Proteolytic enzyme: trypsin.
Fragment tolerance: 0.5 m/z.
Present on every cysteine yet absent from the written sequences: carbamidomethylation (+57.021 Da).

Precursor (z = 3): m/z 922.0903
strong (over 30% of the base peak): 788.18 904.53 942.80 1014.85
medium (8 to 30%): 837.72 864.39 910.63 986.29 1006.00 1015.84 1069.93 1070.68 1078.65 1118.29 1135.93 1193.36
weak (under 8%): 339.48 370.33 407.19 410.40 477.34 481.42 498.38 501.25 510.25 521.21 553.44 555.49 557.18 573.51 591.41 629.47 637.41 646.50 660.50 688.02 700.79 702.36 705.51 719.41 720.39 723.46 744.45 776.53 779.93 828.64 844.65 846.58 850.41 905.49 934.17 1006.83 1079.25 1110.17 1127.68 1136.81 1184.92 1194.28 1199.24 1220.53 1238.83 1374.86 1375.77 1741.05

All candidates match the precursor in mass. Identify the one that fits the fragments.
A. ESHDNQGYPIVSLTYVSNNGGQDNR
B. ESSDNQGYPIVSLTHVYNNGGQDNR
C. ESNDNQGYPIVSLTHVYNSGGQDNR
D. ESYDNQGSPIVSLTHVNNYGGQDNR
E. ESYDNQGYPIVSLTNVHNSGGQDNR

It is D, ESYDNQGSPIVSLTHVNNYGGQDNR. The number of matched b and y ions is 5 for A, 11 for B, 6 for C, 16 for D and 8 for E.

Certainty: 99%
Fragment annotation: 1014.85 is y19^2 | 942.80 is y17^2 | 788.18 is y14^2 | 986.29 is y18^2 | 837.72 is y15^2 | 1078.65 is y20^2 | 1135.93 is y21^2 | 1069.93 is y20-H2O^2 or y20-NH3^2 | 1193.36 is y22^2 | 864.39 is b16^2 or b8-NH3 | 688.02 is y12^2 | 637.41 is y11^2 | 744.45 is y13^2 | 1238.83 is b23^2